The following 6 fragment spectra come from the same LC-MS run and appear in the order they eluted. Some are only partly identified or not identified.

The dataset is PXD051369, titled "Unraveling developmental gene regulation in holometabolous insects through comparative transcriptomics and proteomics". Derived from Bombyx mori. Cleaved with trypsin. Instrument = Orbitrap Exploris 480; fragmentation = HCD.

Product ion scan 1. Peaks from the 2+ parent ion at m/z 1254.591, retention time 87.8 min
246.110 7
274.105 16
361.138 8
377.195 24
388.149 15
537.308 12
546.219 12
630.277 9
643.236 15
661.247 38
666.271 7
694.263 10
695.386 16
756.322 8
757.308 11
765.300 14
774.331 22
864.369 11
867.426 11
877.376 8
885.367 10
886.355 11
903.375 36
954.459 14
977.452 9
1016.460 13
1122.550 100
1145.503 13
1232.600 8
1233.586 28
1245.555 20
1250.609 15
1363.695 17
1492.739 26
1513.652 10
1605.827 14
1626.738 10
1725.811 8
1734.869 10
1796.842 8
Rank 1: (cam)-SESGQDLEIEIQPASGDSAYQVK (fair, 70%)
Fragment matches: y11 = 1122.550; b6 = 661.247; b8 = 903.375; y12-NH3 = 1233.586; y14 = 1492.739; b7 = 774.331; y13 = 1363.695; b2 = 274.105; y12 = 1250.609; b6-H2O = 643.236; internal-SGQD = 388.149; y15 = 1605.827; y9 = 954.459; b10 = 1145.503; b9 = 1016.460; b5 = 546.219; y4 = 537.308; b8-NH3 = 886.355; b7-NH3 = 757.308; y8 = 867.426; y16 = 1734.869; b8-H2O = 885.367; y12-H2O = 1232.600; b3 = 361.138; b7-H2O = 756.322; a2 = 246.110

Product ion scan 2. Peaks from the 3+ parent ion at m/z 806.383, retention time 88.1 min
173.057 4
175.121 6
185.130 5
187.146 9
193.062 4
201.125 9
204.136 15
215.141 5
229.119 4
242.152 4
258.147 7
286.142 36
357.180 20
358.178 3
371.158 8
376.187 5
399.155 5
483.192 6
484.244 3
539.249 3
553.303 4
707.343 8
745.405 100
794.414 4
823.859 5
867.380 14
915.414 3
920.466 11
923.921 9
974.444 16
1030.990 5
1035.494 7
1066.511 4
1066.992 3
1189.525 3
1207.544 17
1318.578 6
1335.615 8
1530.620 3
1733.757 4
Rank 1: DGLALTLSN(-nh3)DVQGDDGRPAYGDGK (fair, 65%); alternatively DGLALTLSNDVQ(-nh3)GDDGRPAYGDGK (speculative, 10%)
Localization is not certain.
Fragment matches (top candidate): b3 = 286.142; b4 = 357.180; y12 = 1207.544; y19^2+ = 974.444; y2 = 204.136; y17^2+ = 867.380; y9 = 920.466; internal-LS = 201.125; y18^2+ = 923.921; internal-LT-CO = 187.146; y13 = 1335.615; y7 = 707.343; y10 = 1035.494; a3 = 258.147; y13-NH3 = 1318.578; y20^2+ = 1030.990; internal-SN(-nh3)DV = 399.155; y16^2+ = 823.859; internal-LA = 185.130; y4 = 376.187; internal-LT = 215.141; y17 = 1733.757; b6-H2O = 553.303; internal-GLA = 242.152; y21^2+ = 1066.511; b2 = 173.057; y5 = 539.249; y4-H2O = 358.178; y12-H2O = 1189.525; y18-NH3^2+ = 915.414

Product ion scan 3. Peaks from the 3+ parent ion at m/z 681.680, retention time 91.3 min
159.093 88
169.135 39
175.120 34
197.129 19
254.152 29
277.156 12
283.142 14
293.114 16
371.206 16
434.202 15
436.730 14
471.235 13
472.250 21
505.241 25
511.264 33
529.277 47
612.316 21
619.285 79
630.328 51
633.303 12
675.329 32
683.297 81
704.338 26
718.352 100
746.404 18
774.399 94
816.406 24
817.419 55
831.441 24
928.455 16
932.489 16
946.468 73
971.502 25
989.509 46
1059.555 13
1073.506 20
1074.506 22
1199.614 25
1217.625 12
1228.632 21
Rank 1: VAYHFGVPVGAEWTGTAH(ox)K (speculative, 30%)
Fragment matches: b7 = 774.399; imm W = 159.093; y6 = 630.328; y5 = 529.277; y5-H2O = 511.264; b6 = 675.329; internal-GVP = 254.152; y7 = 816.406; y10 13C = 1074.506; y6-H2O = 612.316; y4 = 472.250; y10 = 1073.506; a7 = 746.404; y17-NH3^2+ = 928.455; y3 = 371.206; y2-NH3 = 283.142; b4 = 471.235

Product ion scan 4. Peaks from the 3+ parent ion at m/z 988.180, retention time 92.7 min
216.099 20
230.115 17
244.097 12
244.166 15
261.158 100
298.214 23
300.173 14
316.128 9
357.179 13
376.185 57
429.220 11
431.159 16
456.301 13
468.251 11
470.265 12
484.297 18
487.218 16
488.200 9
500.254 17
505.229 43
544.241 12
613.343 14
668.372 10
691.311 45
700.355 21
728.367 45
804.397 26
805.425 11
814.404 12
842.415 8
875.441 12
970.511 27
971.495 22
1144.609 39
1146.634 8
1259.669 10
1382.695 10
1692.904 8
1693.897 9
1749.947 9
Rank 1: unknown

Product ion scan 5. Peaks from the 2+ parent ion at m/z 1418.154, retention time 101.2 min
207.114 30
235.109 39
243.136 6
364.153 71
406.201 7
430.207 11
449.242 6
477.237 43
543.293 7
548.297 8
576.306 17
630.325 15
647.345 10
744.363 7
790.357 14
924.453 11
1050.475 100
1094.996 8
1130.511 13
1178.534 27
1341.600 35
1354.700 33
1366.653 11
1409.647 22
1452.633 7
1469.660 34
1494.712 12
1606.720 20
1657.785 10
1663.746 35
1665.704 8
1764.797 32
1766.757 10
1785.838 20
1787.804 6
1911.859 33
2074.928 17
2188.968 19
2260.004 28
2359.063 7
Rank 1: AYELVANYFTGHQYQPYC(cam)SID(-h2o)GTR (tentative, 45%); alternatively AYELVANYFTGHQYQPYC(cam)SIDGT(-h2o)R (tentative, 40%)
Localization is not certain.
Fragment matches (top candidate): y9 = 1050.475; b3 = 364.153; b4 = 477.237; b2 = 235.109; y14 = 1663.746; y11 = 1341.600; y12 = 1469.660; y16 = 1911.859; y15 = 1764.797; a2 = 207.114; y19 = 2260.004; y10 = 1178.534; prec-NH3^2+ = 1409.647; b15 = 1785.838; y13 = 1606.720; y18 = 2188.968; b5 = 576.306; y17 = 2074.928; y6 = 630.325; y7 = 790.357; y19^2+ = 1130.511; b13 = 1494.712; b12 = 1366.653; y4 = 430.207; b8 = 924.453; b14 = 1657.785; b6 = 647.345; y18^2+ = 1094.996; y5 = 543.293; internal-YEL = 406.201; y20 = 2359.063; y12-NH3 = 1452.633; b7-NH3 = 744.363; internal-EL = 243.136; a4 = 449.242

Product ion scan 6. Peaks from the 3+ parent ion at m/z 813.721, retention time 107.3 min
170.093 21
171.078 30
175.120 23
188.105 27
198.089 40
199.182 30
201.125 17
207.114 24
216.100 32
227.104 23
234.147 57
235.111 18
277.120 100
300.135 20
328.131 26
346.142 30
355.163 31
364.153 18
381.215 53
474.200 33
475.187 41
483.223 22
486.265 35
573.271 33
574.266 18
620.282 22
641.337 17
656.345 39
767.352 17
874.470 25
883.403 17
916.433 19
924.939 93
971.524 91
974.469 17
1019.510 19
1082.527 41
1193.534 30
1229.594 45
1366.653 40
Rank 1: QSFEVPEQQHFTD(-h2o)LDFQFSK (speculative, 15%); alternatively QSFEVPEQQHFTDLD(-h2o)FQFSK (speculative, 15%); alternatively QSFEVPEQQHFT(-h2o)DLDFQFSK (speculative, 10%)
Localization is not certain.
Fragment matches (top candidate): internal-FE = 277.120; y15^2+ = 924.939; y2 = 234.147; y3 = 381.215; y10 = 1229.594; b4-NH3 = 475.187; y9 = 1082.527; b2-H2O = 198.089; y11 = 1366.653; y5 = 656.345; b4-H2O = 474.200; b5-H2O = 573.271; b2 = 216.100; internal-PEQ = 355.163; b3-NH3 = 346.142; b10-NH3 = 1193.534; a2 = 188.105; internal-SF-CO = 207.114; internal-PE = 227.104; internal-PEQQH = 620.282; internal-PEQQ = 483.223; y15-NH3^2+ = 916.433; internal-SF = 235.111; internal-SFE = 364.153; internal-PEQQHF = 767.352; b15-H2O^2+ = 883.403; y16^2+ = 974.469